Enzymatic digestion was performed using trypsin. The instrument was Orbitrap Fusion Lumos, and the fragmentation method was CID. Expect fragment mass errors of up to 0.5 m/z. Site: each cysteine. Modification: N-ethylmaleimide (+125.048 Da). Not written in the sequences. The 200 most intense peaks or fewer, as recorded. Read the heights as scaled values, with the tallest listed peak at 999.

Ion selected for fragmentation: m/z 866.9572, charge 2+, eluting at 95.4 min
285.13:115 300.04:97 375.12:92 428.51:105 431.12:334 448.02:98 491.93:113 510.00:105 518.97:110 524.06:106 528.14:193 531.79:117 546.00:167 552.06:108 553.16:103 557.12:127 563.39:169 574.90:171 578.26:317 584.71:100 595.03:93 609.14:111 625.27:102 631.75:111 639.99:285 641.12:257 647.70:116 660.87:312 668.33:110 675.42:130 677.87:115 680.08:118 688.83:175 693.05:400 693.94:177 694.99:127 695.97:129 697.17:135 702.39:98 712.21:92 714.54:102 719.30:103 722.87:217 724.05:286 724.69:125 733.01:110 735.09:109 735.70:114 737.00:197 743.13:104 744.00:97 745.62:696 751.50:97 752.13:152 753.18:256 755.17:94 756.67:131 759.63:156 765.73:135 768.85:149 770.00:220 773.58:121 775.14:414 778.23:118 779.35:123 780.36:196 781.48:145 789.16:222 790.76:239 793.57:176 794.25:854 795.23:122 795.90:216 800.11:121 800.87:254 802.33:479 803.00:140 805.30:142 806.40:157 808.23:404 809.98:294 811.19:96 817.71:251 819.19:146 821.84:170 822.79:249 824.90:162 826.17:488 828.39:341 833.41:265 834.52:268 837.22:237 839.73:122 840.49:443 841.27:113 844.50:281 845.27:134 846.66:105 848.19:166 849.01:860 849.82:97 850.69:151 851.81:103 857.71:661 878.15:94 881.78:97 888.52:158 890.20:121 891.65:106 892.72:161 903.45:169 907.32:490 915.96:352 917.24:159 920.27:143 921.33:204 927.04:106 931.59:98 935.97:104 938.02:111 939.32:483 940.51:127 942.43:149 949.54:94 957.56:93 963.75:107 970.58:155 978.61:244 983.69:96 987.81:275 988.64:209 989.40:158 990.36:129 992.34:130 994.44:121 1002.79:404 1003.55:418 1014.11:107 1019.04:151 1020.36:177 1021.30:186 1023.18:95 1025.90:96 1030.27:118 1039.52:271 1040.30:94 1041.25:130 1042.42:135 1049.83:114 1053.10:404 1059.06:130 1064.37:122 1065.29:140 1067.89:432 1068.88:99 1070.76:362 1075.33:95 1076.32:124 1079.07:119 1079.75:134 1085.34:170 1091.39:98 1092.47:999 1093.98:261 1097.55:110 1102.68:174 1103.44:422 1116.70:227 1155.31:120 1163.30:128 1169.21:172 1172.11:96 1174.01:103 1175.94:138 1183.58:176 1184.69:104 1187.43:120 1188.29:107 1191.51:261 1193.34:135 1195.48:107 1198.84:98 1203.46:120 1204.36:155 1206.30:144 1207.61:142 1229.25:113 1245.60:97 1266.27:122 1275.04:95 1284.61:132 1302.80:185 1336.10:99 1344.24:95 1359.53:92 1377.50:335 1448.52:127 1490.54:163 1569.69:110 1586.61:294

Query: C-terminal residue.
Lysine, K.

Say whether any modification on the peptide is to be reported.
No, none.

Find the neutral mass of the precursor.
Applying (m/z − 1.00728) × 2 yields 1731.900 Da.

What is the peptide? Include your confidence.
EIIGEVNAITDFGQVK
How sure: 0.99

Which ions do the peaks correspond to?
y4+ = 431.12; y5+ = 578.26; y6+ = 693.05; y7+ = 794.25; y8+ = 907.32; y10+ = 1092.47; y11+ = 1191.51; y12++ = 660.87; y13+ = 1377.50; y14+ = 1490.54; y14++ = 745.62; y15++ = 802.33; b7+ = 755.17; b8+ = 826.17; b9+ = 939.32; b13+ = 1359.53; b15+ = 1586.61; b8-H2O+ = 808.23; b9-H2O+ = 921.33; precursor-H2O++ = 857.71; y6+ 13C = 693.94; y7+ 13C = 795.23; b9+ 13C = 940.51

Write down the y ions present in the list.
y4, y5, y6, y7, y8, y10, y11, y12, y13, y14 and y15.